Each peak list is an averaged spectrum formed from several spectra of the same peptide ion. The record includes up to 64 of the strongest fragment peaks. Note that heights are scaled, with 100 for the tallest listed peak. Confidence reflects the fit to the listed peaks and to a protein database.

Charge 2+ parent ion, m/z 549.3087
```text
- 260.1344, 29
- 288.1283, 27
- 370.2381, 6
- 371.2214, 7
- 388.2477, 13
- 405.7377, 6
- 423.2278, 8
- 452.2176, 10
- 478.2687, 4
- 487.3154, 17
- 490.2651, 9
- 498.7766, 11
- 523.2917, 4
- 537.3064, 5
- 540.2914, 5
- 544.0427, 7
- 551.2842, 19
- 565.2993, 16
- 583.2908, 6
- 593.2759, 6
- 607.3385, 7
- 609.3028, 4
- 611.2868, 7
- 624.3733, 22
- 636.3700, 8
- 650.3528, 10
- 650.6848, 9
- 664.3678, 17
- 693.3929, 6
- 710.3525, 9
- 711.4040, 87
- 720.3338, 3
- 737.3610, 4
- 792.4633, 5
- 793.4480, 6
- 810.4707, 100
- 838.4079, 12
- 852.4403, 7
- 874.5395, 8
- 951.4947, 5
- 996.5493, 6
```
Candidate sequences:
* TWVSHVQLK, probability 0.99
Modifications: none | Elemental formula: C51H80N14O13 | Bonds covered: 8 of 8 | Order not fixed by the main ion series: none
Ion assignments:
```text
- 260.1344, 29 "a2"
- 288.1283, 27 "b2"
- 370.2381, 6 "y3-H2O"
- 371.2214, 7 "y3-NH3"
- 388.2477, 13 "y3"
- 405.7377, 6 "y7(2+)"
- 423.2278, 8 "internal-VSHV"
- 452.2176, 10 "internal-SHVQ"
- 478.2687, 4 "internal-HVQL"
- 487.3154, 17 "y4"
- 490.2651, 9 "y8-NH3(2+)"
- 498.7766, 11 "y8(2+)"
- 523.2917, 4 "unassigned"
- 537.3064, 5 "unassigned"
- 540.2914, 5 "p-H2O(2+)"
- 544.0427, 7 "unassigned"
- 551.2842, 19 "unassigned"
- 565.2993, 16 "unassigned"
- 583.2908, 6 "a5"
- 593.2759, 6 "b5-H2O"
- 607.3385, 7 "y5-NH3"
- 609.3028, 4 "unassigned"
- 611.2868, 7 "b5"
- 624.3733, 22 "y5"
- 636.3700, 8 "unassigned"
- 650.3528, 10 "unassigned"
- 650.6848, 9 "unassigned"
- 664.3678, 17 "unassigned"
- 693.3929, 6 "y6-H2O"
- 710.3525, 9 "b6"
- 711.4040, 87 "y6"
- 720.3338, 3 "unassigned"
- 737.3610, 4 "unassigned"
- 792.4633, 5 "y7-H2O"
- 793.4480, 6 "y7-NH3"
- 810.4707, 100 "y7"
- 838.4079, 12 "b7"
- 852.4403, 7 "unassigned"
- 874.5395, 8 "unassigned"
- 951.4947, 5 "b8"
- 996.5493, 6 "y8"
```

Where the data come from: Sample origin: Zea mays. Fragmentation = CID.